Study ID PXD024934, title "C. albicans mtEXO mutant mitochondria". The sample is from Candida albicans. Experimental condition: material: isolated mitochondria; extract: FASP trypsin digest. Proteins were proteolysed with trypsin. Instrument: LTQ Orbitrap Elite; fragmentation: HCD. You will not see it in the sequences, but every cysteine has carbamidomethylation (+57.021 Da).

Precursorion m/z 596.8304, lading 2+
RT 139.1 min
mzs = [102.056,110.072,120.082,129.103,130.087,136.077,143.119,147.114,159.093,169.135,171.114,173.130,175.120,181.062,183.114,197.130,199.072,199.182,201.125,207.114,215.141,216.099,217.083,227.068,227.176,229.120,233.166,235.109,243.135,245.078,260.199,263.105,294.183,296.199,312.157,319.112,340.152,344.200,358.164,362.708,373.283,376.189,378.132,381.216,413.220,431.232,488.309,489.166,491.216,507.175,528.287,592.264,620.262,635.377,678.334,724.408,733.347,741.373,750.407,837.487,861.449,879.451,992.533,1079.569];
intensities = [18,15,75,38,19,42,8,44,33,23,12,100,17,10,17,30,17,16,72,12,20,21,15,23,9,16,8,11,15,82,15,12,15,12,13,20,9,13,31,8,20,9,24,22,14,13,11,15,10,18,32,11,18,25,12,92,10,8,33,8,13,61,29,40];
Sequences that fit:
  LSIEDFDLLK [near certain]
Molecular formula: C55H89N11O18
From protein: non-specific serine/threonine protein kinase (YPK1, Q59QB9)
Residues: 386-395
Species: Candida albicans
Neutral mass: 1191.646 Da
Stretches of unproven order: none
Interpreted peaks: 102.056 (E immonium); 120.082 (F immonium); 129.103 (y1-H2O); 130.087 (y1-NH3); 147.114 (y1); 173.130 (a2); 183.114 (b2-H2O); 201.125 (b2); 260.199 (y2); 296.199 (b3-H2O); 340.152 (int IED-H2O); 358.164 (int IED); 373.283 (y3); 376.189 (int FDL); 378.132 (int DFD); 488.309 (y4); 491.216 (int DFDL); 507.175 (int EDFD); 635.377 (y5); 750.407 (y6); 879.451 (y7); 992.533 (y8); 1079.569 (y9)